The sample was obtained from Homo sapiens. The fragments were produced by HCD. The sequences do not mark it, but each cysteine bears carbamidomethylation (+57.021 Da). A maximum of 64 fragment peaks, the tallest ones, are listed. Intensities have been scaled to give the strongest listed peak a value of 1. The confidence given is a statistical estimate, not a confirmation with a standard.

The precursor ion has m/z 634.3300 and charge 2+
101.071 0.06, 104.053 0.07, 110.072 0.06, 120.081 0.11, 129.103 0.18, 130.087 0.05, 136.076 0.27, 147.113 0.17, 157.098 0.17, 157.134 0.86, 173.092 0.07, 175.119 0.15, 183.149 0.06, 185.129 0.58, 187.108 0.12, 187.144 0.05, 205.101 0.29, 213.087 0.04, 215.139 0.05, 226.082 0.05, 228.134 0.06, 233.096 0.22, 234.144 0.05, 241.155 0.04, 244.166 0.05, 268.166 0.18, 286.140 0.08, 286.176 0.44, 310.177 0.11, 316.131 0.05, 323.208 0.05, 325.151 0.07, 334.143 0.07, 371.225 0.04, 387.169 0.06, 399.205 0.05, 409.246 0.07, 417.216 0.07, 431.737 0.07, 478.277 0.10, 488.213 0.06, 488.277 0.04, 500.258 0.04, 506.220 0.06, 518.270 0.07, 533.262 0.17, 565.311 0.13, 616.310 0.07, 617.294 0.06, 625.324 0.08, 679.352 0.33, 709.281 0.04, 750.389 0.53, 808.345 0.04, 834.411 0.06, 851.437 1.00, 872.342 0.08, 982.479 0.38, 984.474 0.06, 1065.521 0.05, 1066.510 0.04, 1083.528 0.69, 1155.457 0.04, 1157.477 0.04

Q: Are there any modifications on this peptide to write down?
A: The answer is no.

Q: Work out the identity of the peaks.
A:
mz,ion
175.119,y1
478.277,y4
565.311,y5
679.352,y6
750.389,y7
851.437,y8
982.479,y9
1083.528,y10
185.129,b2
286.176,b3
417.216,b4
518.270,b5
834.411,y8-NH3
1065.521,y10-H2O
533.262,y10-H2O²⁺
268.166,b3-H2O
399.205,b4-H2O
500.258,b5-H2O
157.134,a2
625.324,precursor-H2O²⁺
173.092,internal TA
187.144,internal IT-CO
205.101,internal TM-CO
215.139,internal IT
233.096,internal TM
316.131,internal TMT-H2O
334.143,internal TMT
104.053,M immonium
120.081,F immonium

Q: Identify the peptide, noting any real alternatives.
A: AITMTANSGFVR, confident

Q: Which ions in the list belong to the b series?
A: b2, b3, b4 and b5.

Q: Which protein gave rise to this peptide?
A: UPF0415 protein C7orf25 (C7orf25, Q9BPX7), residues 370 to 381.